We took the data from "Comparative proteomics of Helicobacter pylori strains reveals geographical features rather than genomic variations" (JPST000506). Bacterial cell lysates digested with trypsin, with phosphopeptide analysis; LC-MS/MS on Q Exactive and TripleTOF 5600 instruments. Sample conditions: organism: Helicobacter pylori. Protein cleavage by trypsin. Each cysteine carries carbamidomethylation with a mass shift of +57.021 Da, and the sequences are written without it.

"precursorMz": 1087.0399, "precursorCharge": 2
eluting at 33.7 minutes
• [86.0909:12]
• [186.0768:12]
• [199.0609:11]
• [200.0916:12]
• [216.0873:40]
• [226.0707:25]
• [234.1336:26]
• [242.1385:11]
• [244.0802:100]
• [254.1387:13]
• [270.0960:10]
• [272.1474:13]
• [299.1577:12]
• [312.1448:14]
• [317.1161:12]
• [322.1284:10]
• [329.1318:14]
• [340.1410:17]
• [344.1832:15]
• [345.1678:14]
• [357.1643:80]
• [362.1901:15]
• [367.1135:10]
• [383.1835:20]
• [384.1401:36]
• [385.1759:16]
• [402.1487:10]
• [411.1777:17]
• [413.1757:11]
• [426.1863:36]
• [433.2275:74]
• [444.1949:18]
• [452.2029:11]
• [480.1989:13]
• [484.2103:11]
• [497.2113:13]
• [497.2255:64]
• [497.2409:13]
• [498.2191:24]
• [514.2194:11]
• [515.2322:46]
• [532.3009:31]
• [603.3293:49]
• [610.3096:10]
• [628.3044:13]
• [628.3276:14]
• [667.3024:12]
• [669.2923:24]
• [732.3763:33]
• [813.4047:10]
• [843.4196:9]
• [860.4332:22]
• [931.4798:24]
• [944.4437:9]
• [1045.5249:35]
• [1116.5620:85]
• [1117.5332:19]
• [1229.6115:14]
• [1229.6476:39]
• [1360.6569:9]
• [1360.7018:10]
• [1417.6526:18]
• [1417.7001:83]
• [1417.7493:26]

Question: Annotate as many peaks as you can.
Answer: 532.3009 y5, 732.3763 y7, 860.4332 y8, 931.4798 y9, 1045.5249 y10, 1116.5620 y11, 1229.6476 y12, 1360.7018 y13, 1417.7001 y14, 628.3276 b6, 813.4047 b8, 944.4437 b9, 843.4196 y8-NH3, 497.2409 b5-H2O, 498.2191 b5-NH3, 610.3096 b6-H2O

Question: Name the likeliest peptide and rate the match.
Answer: NEISAIQGMIANAQEAVAQSK 99%

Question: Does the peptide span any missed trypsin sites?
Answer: None present.

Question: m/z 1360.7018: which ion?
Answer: At m/z 1360.7018 the ion is y13, which denotes the last 13 residues (MIANAQEAVAQSK), charge 1+.